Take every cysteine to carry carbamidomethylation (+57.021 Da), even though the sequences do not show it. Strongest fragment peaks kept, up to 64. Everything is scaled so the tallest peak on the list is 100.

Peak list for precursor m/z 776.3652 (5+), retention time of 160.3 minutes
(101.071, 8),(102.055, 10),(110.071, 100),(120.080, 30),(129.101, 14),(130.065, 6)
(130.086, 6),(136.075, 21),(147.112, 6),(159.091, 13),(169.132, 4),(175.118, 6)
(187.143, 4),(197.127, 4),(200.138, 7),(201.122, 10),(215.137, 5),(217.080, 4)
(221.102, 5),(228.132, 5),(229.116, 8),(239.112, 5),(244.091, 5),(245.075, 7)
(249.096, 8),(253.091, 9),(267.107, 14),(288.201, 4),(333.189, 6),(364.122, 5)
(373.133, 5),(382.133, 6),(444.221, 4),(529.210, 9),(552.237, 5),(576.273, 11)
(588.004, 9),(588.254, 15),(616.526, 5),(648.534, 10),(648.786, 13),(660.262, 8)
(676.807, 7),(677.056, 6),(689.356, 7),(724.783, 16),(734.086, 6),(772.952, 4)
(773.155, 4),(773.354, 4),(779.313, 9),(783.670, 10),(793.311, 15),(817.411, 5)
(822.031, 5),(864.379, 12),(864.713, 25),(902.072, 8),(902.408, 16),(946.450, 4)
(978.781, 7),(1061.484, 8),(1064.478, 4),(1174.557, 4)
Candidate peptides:
1) HEEEHREENEEHIVAVEHDIELIDEQIDQWK (0.90)
Mods: none; Elemental formula: C166H249N47O61; Share of listed intensity explained: 68%; Cleavages seen: 14 of 30
Ion assignments:
110.071: H immonium
864.713: b21+++ M+1
724.783: b11++
902.408: b22+++ M+1
793.311: b12++
267.107: b2
129.101: y1-H2O
159.091: W immonium
864.379: b21+++
576.273: y4
783.670: b19+++
201.122: internal VE-CO
102.055: E immonium
529.210: b12+++
253.091: internal HD
229.116: internal VE
1061.484: y8
249.096: b2-H2O
660.262: b10++
101.071: Q immonium
902.072: b22+++
245.075: internal DE
689.356: y5
333.189: y2
382.133: internal EHD
130.086: y1-NH3
147.112: y1
373.133: internal EEN
244.091: internal EN
817.411: y6
364.122: internal EHD-H2O
239.112: a2
773.354: parent-NH3^5 M+2
217.080: internal DE-CO
1174.557: y9
946.450: y7
772.952: parent-NH3^5
773.155: parent-NH3^5 M+1
444.221: y3-NH3

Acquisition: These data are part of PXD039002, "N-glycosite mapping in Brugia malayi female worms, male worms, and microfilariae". Taxon: Brugia malayi. Sample details: material: microfilariae; time: microfilariae; treatment: PNGase F deglycosylation in 18O water; extract: total tryptic peptides (no enrichment). Protease: trypsin. The instrument was Q Exactive, and the fragmentation method was HCD.